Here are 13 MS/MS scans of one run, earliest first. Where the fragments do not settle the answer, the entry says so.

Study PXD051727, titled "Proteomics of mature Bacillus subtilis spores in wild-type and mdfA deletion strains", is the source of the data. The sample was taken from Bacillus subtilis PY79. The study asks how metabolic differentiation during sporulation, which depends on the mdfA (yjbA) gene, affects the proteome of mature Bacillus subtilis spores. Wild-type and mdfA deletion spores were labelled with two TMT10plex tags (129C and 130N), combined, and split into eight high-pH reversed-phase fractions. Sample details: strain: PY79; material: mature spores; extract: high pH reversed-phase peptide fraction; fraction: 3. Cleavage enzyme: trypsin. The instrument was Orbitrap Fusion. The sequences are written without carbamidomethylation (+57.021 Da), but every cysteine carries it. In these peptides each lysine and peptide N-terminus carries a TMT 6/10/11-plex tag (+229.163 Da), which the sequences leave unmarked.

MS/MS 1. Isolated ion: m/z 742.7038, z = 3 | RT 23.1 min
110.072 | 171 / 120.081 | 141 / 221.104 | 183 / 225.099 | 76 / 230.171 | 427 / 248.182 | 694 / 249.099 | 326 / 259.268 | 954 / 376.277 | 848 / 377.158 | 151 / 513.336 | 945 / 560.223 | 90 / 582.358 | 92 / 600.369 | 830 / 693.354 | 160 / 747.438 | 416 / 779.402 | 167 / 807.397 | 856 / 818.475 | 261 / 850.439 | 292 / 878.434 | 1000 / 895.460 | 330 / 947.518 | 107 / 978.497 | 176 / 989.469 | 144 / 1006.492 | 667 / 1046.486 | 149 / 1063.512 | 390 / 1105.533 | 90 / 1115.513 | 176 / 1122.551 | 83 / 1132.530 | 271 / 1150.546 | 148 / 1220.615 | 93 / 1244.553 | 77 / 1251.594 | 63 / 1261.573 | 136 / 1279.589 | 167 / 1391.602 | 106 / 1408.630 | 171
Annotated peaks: y1 +K at 376.277, y2 +H at 513.336, y3 +S at 600.369, y4 +F at 747.438, y5 +A at 818.475, y6 +E at 947.518, y9 +GSE at 1220.615, b4 at 693.354, b5 +N at 807.397, b6 +A at 878.434, b7 +Q at 1006.492, b8 +G at 1063.512, b9 +S at 1150.546, b10 +E at 1279.589, b11 +E at 1408.630, y3-18 at 582.358, b7-17 at 989.469, b8-17 at 1046.486, b9-18 at 1132.530, b10-18 at 1261.573, b11-17 at 1391.602, a5 at 779.402, a6 at 850.439, a7 at 978.497, a9 at 1122.551, a10 at 1251.594, internal SH at 225.099, immonium H at 110.072, immonium F at 120.081, cleaved tag at 230.171
Leading candidate: Q[-17.0265]HQSNAQGSEEAFSHK
Estimated confidence: 25%
Could also be: QHQ[-17.0265]SNAQGSEEAFSHK (25%); QHQSN[-17.0265]AQGSEEAFSHK (15%); QHQSNAQ[-17.0265]GSEEAFSHK (10%)
Same sequence; the site is what is uncertain.

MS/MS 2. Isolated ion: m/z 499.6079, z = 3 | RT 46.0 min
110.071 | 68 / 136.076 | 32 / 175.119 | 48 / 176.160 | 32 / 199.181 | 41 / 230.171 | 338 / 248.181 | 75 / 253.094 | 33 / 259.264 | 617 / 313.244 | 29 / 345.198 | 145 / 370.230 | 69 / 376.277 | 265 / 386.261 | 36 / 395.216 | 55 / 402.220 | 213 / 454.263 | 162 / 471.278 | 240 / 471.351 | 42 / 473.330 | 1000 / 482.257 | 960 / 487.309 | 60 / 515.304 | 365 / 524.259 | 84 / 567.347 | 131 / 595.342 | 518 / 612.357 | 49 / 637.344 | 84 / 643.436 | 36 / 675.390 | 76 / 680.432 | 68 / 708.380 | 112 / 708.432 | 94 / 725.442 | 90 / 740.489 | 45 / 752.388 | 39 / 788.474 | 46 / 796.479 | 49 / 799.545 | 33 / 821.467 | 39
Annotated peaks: y1 +R at 175.119, b2 +GD at 402.220, b3 +I at 515.304, b4 +P at 612.357, b5 +L at 725.442, b6 +A at 796.479, y3-64 at 395.216, y4-64 at 524.259, y5-64 at 637.344, y6-64 at 708.380, y7-64 at 821.467, a3 at 487.309, immonium H at 110.071, cleaved tag at 230.171
Leading candidate: GDIPLAIEHM[+15.9949]R
Estimated confidence: 70%

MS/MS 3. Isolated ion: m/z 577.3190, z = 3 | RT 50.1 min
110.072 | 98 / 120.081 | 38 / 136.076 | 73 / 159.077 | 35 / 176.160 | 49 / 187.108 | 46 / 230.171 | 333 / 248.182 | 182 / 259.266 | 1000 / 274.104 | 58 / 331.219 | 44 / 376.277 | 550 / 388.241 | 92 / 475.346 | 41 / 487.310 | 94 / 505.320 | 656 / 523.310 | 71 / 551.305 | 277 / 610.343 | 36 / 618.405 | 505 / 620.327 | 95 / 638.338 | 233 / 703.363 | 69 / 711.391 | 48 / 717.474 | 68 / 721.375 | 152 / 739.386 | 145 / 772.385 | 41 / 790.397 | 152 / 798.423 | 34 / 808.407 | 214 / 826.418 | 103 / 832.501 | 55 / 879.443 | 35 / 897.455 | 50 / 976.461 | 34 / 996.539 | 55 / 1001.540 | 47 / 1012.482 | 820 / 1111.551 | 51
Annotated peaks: y1 +K at 376.277, y2 +E at 505.320, y3 +L at 618.405, y4 +V at 717.474, y5 +D at 832.501, b1 +T at 331.219, b2 +G at 388.241, b3 +Y at 551.305, b4 +S at 638.338, b5 +T at 739.386, b6 +S at 826.418, b7 +A at 897.455, b8 +D at 1012.482, b9 +V at 1111.551, y2-18 at 487.310, b4-18 at 620.327, b5-18 at 721.375, b6-18 at 808.407, b7-18 at 879.443, a3 at 523.310, a4 at 610.343, a5 at 711.391, a6 at 798.423, internal SA at 159.077, internal SAD at 274.104, immonium Y at 136.076, cleaved tag at 230.171
Leading candidate: TGYSTSADVLEK as its M+1 isotope
Estimated confidence: 99%
Share of listed intensity explained: 73%
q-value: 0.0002
Source protein: DNA polymerase I (polA, O34996)

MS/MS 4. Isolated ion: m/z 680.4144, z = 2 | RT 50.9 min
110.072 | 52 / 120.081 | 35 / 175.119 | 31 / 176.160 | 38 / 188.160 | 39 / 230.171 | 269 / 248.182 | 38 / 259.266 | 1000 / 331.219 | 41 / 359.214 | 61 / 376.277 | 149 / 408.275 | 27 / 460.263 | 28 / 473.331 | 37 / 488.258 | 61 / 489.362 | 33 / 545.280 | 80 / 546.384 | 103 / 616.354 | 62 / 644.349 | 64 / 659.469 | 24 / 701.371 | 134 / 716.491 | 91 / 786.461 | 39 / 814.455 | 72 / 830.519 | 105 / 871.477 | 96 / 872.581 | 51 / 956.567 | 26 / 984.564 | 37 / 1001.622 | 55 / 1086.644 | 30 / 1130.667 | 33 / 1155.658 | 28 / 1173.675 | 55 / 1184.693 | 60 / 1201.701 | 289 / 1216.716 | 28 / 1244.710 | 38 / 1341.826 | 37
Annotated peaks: y1 +K at 376.277, y2 +I at 489.362, y3 +G at 546.384, y4 +I at 659.469, y5 +G at 716.491, y7 +GV at 872.581, y8 +E at 1001.622, b1 +E at 359.214, b2 +E at 488.258, b3 +G at 545.280, b4 +V at 644.349, b5 +G at 701.371, b6 +I at 814.455, b7 +G at 871.477, b8 +I at 984.564, a1 at 331.219, a2 at 460.263, a4 at 616.354, a6 at 786.461, a8 at 956.567, cleaved tag at 230.171
Leading candidate: EEGVGIGIK
Estimated confidence: 99%
Share of listed intensity explained: 44%
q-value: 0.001
Source protein: Glyoxal reductase (yvgN, O32210)
Cleavage: one end was not made by the enzyme

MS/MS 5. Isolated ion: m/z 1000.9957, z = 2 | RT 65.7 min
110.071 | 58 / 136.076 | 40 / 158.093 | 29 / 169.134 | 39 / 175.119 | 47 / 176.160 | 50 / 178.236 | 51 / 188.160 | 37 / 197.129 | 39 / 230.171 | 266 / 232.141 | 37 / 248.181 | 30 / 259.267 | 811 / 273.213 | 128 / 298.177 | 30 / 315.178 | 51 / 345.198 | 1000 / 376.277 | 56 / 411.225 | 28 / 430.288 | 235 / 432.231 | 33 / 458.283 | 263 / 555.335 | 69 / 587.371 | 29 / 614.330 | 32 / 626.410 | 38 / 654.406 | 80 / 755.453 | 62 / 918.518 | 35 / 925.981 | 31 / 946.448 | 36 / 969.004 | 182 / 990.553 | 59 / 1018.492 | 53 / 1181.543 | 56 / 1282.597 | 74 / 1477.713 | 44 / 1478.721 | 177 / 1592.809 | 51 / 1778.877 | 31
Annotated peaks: y1 +R at 175.119, y2 +G at 232.141, b1 +D at 345.198, b2 +I at 458.283, b3 +P at 555.335, b4 +V at 654.406, b5 +T at 755.453, b6 +Y at 918.518, y1-17 at 158.093, y3-64 at 315.178, y6-64 at 614.330, y9-64 at 946.448, y14-64 at 1477.713, a2 at 430.288, a4 at 626.410, internal PV-28 at 169.134, internal PV at 197.129, internal PVT at 298.177, immonium Y at 136.076, cleaved tag at 230.171, y14-64 13C at 1478.721
Leading candidate: DIPVTYACATLGEM[+15.9949]GR as its M+2 isotope
Estimated confidence: 99%
Share of listed intensity explained: 59%
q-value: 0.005
Source protein: Probable N-acetyl-alpha-D-glucosaminyl L-malate deacetylase 2 (bshB2, O31857)

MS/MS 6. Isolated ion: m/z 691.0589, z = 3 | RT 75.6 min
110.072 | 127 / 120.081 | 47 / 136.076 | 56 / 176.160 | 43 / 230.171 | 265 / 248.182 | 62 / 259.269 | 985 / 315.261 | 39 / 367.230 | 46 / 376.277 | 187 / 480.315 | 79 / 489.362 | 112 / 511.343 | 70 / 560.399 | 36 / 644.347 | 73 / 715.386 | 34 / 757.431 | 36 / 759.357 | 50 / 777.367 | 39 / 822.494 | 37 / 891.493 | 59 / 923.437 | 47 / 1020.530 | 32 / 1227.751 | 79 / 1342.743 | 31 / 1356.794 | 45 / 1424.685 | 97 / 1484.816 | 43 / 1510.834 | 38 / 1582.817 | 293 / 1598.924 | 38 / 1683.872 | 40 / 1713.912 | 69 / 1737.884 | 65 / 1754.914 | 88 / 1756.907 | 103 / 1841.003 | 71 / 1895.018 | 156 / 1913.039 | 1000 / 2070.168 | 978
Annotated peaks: y1 +K at 376.277, y2 +I at 489.362, y6 at 1227.751, y7 +E at 1356.794, y9 +LE at 1598.924, b5 at 715.386, b10 at 1582.817, immonium F at 120.081, cleaved tag at 230.171
Leading candidate: GGELEEFKPDIK with a sodium ion in place of a proton (+21.982 Da) (unlocalised)
Estimated confidence: 40%

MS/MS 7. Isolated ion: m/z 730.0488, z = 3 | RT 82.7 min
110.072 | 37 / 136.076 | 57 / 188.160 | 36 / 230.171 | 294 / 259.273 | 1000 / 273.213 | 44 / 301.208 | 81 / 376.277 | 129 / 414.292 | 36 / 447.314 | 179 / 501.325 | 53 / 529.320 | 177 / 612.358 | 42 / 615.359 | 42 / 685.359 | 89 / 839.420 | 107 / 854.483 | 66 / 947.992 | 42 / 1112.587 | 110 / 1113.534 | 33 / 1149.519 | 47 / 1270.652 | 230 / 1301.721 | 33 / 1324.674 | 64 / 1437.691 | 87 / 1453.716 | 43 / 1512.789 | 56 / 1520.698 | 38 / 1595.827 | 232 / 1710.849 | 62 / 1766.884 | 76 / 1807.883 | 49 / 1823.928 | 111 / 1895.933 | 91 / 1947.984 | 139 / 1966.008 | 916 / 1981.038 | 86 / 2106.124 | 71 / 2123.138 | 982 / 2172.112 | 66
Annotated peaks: y1 +K at 376.277, y2 +A at 447.314, y8 at 1112.587, y12 at 1512.789, b1 +A at 301.208, b2 +L at 414.292, b3 +D at 529.320, y13-64 at 1595.827, y14-64 at 1710.849, y15-64 at 1823.928, b4-64 at 612.358, b6-64 at 854.483, a1 at 273.213, a3 at 501.325, cleaved tag at 230.171
Leading candidate: ALDM[+15.9949]LEASPVQGFDAK plus a sodium ion in place of a proton (+21.982 Da), site not determined
Estimated confidence: 90%
Source protein: Malate dehydrogenase (mdh, P49814)

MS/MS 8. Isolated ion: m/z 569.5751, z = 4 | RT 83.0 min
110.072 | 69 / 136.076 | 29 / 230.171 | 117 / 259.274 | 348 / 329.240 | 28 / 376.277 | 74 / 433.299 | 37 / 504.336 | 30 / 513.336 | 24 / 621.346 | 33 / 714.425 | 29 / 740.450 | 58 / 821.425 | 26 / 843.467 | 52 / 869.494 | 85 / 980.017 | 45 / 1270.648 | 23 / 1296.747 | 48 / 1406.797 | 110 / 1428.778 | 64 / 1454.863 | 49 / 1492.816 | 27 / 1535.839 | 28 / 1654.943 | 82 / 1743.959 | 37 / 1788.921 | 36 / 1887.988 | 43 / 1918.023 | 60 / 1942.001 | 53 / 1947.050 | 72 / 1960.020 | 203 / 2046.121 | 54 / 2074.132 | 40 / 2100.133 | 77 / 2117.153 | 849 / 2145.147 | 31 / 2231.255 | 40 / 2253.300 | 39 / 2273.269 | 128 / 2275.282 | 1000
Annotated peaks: -
Leading candidate: unassigned

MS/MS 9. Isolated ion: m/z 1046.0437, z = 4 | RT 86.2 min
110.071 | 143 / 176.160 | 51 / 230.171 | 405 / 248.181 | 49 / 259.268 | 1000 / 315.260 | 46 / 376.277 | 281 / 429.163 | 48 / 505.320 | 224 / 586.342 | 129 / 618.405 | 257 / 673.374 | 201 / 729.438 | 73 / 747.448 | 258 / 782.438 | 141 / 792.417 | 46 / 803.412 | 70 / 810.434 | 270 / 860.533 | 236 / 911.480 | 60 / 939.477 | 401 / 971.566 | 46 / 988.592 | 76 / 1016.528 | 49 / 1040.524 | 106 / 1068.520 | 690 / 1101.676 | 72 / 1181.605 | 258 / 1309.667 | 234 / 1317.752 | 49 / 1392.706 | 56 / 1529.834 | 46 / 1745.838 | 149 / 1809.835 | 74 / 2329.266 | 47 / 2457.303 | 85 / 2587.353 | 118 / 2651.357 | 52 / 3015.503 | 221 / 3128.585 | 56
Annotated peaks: y1 +K at 376.277, y2 +E at 505.320, y3 +L at 618.405, y4 +E at 747.448, y5 +L at 860.533, y6 +Q at 988.592, y7 +L at 1101.676, y9 +TD at 1317.752, y11 +PD at 1529.834, b3 +LNE at 586.342, b4 +S at 673.374, b5 +H at 810.434, b6 +E at 939.477, b7 +E at 1068.520, b8 +L at 1181.605, b9 +Q at 1309.667, b13 at 1809.835, b18 at 2651.357, y4-18 at 729.438, y6-17 at 971.566, b5-18 at 792.417, b10-64 at 1392.706, b13-64 at 1745.838, b16-64 at 2329.266, b18-64 at 2587.353, b22-64 at 3015.503, b23-64 at 3128.585, a1 at 315.260, a5 at 782.438, a6 at 911.480, a7 at 1040.524, internal PDTD at 429.163, immonium H at 110.071, cleaved tag at 230.171
Leading candidate: LNESHEELQM[+15.9949]THDLLKEEPDTDLQLELEK as its M+1 isotope
Estimated confidence: 99%
Share of listed intensity explained: 81%
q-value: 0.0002
Source protein: Peptide chain release factor 2 (prfB, P28367)

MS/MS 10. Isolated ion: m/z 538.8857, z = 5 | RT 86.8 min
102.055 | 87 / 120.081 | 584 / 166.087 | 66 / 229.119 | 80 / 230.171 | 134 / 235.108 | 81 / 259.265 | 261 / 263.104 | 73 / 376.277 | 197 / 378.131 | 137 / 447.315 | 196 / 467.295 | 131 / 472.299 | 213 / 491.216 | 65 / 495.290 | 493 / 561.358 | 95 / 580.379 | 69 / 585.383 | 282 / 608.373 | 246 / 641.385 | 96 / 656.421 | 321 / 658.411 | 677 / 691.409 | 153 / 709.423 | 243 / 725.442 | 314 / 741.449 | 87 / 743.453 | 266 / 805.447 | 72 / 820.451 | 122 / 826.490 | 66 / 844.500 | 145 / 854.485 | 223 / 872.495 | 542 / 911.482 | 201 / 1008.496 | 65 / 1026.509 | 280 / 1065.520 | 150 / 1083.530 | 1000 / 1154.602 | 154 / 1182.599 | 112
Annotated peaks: y1 +K at 376.277, y2 +A at 447.315, y3 +N at 561.358, y4 +P at 658.411, y5 +M[+15.9949] at 805.447, b3 +AGH at 495.290, b4 +I at 608.373, b5 +T at 709.423, b7 +SD at 911.482, b8 +D at 1026.509, b9 +G at 1083.530, b10 +V at 1182.599, y4-17 at 641.385, y5-64 at 741.449, b5-18 at 691.409, b8-18 at 1008.496, b9-18 at 1065.520, a3 at 467.295, a4 at 580.379, a10 at 1154.602, internal LD at 229.119, internal DF-28 at 235.108, internal DF at 263.104, internal DFD at 378.131, internal LDFD at 491.216, immonium F at 120.081, cleaved tag at 230.171
Leading candidate: AGHITSDDGVLDFDIVM[+15.9949]PNAK as its M+1 isotope
Estimated confidence: 99%
Share of listed intensity explained: 67%
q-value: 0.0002
Source protein: Organic hydroperoxide resistance protein OhrB (ohrB, P80242)

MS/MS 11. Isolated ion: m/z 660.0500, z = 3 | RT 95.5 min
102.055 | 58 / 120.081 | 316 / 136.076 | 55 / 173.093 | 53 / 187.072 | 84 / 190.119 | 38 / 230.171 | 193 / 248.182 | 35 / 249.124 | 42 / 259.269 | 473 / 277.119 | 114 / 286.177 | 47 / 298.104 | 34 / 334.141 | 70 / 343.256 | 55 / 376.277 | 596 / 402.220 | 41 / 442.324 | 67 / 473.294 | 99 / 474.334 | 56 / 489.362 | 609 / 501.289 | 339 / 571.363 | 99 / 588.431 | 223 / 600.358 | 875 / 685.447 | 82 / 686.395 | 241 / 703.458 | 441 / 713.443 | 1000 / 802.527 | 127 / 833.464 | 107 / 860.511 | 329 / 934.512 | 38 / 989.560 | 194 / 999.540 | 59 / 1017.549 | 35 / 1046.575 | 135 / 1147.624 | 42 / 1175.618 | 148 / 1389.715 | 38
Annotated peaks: y1 +K at 376.277, y2 +L at 489.362, y3 +V at 588.431, y4 +D at 703.458, y5 +V at 802.527, b2 +DG at 402.220, b3 +V at 501.289, b4 +V at 600.358, b5 +I at 713.443, b6 +F at 860.511, b7 +E at 989.560, b8 +G at 1046.575, b9 +E at 1175.618, b11 +VD at 1389.715, y4-18 at 685.447, a3 at 473.294, a9 at 1147.624, internal EG at 187.072, internal FE-28 at 249.124, internal FE at 277.119, internal FEG at 334.141, immonium E at 102.055, immonium F at 120.081, cleaved tag at 230.171
Leading candidate: DGVVIFEGEVDVLK as its M+1 isotope
Estimated confidence: 99%
Share of listed intensity explained: 81%
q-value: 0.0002
Source protein: Translation initiation factor IF-2 (infB, P17889)

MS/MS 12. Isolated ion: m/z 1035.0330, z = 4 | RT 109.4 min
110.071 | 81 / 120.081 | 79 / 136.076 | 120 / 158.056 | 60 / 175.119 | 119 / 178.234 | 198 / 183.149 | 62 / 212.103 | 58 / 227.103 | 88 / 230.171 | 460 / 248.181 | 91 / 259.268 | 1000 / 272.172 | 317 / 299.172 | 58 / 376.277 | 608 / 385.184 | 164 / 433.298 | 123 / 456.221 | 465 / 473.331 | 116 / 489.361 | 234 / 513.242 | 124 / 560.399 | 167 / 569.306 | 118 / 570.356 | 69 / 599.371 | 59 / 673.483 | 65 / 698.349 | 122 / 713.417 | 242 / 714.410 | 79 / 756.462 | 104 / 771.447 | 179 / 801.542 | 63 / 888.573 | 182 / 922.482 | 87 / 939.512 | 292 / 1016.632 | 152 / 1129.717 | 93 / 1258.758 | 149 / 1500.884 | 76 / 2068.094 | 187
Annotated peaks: y1 +K at 376.277, y2 +G at 433.298, y3 +H at 570.356, y5 +SV at 756.462, b4 at 599.371, b5 +N at 713.417, b7 +PE at 939.512, b7-17 at 922.482, internal ALN at 299.172, immonium H at 110.071, immonium Y at 136.076, cleaved tag at 230.171
Leading candidate: AALNNPEVEVVAVN[+0.9840]DLTDAN[+0.9840]M[+15.9949]LAHLLQYDSVHGK
Estimated confidence: 35%
Could also be: AALNNPEVEVVAVNDLTDAN[+0.9840]M[+15.9949]LAHLLQYDSVHGK as its M+1 isotope (10%); AALNNPEVEVVAVN[+0.9840]DLTDANM[+15.9949]LAHLLQ[+0.9840]YDSVHGK (5%); AALNNPEVEVVAVNDLTDAN[+0.9840]M[+15.9949]LAHLLQ[+0.9840]YDSVHGK (5%)

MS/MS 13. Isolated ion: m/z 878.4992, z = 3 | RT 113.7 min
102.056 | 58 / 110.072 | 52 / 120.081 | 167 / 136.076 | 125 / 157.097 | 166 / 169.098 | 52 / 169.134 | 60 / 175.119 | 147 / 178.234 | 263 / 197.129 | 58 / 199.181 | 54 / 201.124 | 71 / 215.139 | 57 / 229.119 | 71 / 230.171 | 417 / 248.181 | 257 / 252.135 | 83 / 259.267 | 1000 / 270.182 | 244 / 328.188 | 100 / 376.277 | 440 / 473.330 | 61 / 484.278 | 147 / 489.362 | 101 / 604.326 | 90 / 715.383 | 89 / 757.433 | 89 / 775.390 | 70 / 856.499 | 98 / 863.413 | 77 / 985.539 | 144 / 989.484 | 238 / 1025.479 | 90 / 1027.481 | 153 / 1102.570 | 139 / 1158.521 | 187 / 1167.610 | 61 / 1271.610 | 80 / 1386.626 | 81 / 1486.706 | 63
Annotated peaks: y1 +K at 376.277, y2 +L at 489.362, b5 at 757.433, b6 +V at 856.499, b7 +E at 985.539, immonium E at 102.056, cleaved tag at 230.171
Leading candidate: GIDELVEM[+15.9949]ILLVSEVEELK as its M+1 isotope
Estimated confidence: 75%